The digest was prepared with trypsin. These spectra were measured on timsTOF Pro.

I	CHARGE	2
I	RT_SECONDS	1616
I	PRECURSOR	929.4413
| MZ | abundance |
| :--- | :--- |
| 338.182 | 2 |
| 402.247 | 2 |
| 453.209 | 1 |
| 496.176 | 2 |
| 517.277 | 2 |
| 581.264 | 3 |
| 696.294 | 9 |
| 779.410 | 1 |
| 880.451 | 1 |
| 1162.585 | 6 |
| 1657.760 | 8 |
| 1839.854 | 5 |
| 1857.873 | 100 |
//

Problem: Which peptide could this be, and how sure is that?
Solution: SLHDQDPNATYVDLNR
Estimated probability: 99%
Close rivals: none found

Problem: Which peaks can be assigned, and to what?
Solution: 338.182 (b3) | 402.247 (y3) | 453.209 (b4) | 496.176 (int. HDQD) | 517.277 (y4) | 581.264 (b5) | 696.294 (b6) | 779.410 (y6) | 880.451 (y7) | 1162.585 (y10) | 1657.760 (y14) | 1857.873 (precursor)

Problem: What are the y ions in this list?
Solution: y3, y4, y6, y7, y10 and y14.

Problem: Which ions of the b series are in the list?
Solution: b3, b4, b5 and b6.

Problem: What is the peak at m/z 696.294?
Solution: m/z 696.294 = b6; the first 6 residues (SLHDQD), charge 1+.

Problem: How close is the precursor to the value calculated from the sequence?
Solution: Expected m/z 929.4399; deviation +1.5 ppm.